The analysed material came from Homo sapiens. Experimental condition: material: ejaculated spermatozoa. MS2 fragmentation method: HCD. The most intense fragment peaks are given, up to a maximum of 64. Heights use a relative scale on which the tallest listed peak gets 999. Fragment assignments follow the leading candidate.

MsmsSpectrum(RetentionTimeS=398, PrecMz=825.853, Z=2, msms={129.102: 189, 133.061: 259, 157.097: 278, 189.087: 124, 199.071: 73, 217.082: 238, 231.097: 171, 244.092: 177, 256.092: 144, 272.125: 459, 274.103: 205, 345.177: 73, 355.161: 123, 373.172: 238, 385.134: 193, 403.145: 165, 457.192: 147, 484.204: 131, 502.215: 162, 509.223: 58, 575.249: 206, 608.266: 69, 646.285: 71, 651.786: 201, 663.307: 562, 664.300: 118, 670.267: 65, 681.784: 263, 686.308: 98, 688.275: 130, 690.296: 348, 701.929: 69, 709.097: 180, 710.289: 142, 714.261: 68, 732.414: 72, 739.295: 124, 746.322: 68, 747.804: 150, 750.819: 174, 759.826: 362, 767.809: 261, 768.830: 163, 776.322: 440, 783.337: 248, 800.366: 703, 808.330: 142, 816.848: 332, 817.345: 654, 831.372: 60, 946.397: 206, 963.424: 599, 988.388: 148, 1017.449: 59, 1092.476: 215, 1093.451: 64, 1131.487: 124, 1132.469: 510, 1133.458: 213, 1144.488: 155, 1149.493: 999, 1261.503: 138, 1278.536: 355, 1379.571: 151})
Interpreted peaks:
133.061 y1 +N
663.307 y6
800.366 y7 +H
963.424 y8 +Y
1092.476 y9 +E
1149.493 y10 +G
575.249 y10^2
1278.536 y11 +E
1379.571 y12 +T
690.296 y12^2
747.804 y13^2 +D
776.322 y14^2 +G
157.097 b2 +VG
272.125 b3 +D
373.172 b4 +T
502.215 b5 +E
688.275 b7 +GE
988.388 b9 +YH
1144.488 b10 +R
608.266 b11^2 +A
651.786 b12^2 +S
759.826 b14^2 +SE
244.092 y2-H2O
646.285 y6-NH3
783.337 y7-NH3
946.397 y8-NH3
1131.487 y10-H2O
1132.469 y10-NH3
1261.503 y11-NH3
681.784 y12-NH3^2
739.295 y13-NH3^2
767.809 y14-NH3^2
355.161 b4-H2O
484.204 b5-H2O
670.267 b7-H2O
686.308 b13-H2O^2
750.819 b14-H2O^2
129.102 a2
345.177 a4
816.848 prec-H2O^2
817.345 prec-NH3^2
189.087 internal-DT-CO
199.071 internal-DT-H2O
217.082 internal-DT
231.097 internal-TE
256.092 internal-GDT-H2O
274.103 internal-GDT
403.145 internal-GDTE
Possible sequences:
- VGDTEGEYHRASSEN | 0.99
Chemical formula: C66H99N21O29
Cleavages seen: 13 of 14
Species: Homo sapiens
Observed mass: 1649.691 Da
Stretches of unproven order: S13-E14